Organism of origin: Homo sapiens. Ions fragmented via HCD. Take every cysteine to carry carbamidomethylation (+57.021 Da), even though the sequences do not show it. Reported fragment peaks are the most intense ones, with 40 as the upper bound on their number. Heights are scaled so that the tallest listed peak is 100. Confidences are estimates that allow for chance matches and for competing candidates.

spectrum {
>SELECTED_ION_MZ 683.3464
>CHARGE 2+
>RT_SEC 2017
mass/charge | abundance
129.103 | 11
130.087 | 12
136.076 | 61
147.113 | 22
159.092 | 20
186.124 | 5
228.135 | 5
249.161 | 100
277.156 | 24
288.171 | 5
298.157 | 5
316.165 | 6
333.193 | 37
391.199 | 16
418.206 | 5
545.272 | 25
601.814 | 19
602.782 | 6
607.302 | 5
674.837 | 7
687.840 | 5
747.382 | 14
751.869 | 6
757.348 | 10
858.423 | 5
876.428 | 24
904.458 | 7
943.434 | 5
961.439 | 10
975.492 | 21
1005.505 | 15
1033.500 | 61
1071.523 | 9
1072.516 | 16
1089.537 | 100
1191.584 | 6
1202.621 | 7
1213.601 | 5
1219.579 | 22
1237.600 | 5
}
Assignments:
147.113: y1
333.193: y2
747.382: y5
876.428: y6
975.492: y7
1089.537: y8
545.272: y8 2+
1202.621: y9
601.814: y9 2+
277.156: b2
391.199: b3
904.458: b7
1033.500: b8
1219.579: b9
129.103: y1-H2O
130.087: y1-NH3
316.165: y2-NH3
1071.523: y8-H2O
1072.516: y8-NH3
249.161: a2
1005.505: a8
1191.584: a9
674.837: parent-NH3 2+
228.135: internal-IN
136.076: imm. Y
159.092: imm. W
Rank 1: YINVEREEWK
Confidence: almost certain
PTMs: none
Chemical formula: C62H92N16O19
Calculated mass: 1364.6725 Da
Share of listed intensity explained: 89%